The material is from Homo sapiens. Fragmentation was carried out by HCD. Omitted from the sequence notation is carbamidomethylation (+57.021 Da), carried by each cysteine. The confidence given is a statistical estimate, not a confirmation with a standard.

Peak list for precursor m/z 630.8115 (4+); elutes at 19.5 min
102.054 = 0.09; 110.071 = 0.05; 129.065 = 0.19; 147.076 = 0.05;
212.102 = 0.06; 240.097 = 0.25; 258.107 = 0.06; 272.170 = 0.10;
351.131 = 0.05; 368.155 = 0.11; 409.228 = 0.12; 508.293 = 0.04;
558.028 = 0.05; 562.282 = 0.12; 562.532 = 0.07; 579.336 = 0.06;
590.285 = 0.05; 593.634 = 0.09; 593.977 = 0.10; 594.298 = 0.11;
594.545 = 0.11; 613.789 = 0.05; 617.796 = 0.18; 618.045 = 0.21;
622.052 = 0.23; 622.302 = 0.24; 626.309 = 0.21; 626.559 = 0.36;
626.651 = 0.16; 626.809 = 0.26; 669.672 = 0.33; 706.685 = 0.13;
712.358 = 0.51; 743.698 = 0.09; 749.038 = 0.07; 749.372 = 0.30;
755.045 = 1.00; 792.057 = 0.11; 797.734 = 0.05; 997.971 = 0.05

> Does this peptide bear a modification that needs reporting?
No modifications to list.

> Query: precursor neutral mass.
2519.217 Da = 4 × (m/z − 1.00728).

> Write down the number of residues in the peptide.
It has 21 residues.

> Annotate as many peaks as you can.
y2 +PR = 272.170, y3 +H = 409.228, y4 +V = 508.293, y5 +A = 579.336, y15(3+) = 593.634, y17(3+) +EV = 669.672, y18(3+) +Q = 712.358, y19(3+) +Q = 755.045, y20(3+) +Q = 797.734, b2 +EQ = 258.107, b2-18 = 240.097, b3-18 = 368.155, b17-18(2+) = 997.971, a1 = 102.054, parent-18(4+) = 626.309, parent-17(4+) = 626.559, imm H = 110.071, parent-17(4+) M+1 = 626.809

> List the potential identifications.
EQQQEVVSRNRNEQESAVHPR
Estimated probability: 0.99

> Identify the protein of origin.
Drebrin-like protein (DBNL, Q9UJU6), residues 238 to 258.

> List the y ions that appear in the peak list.
y2, y3, y4, y5, y15, y17, y18, y19 and y20.

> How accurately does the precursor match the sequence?
m/z calculated: 630.8129. Resulting error: -2.2 ppm.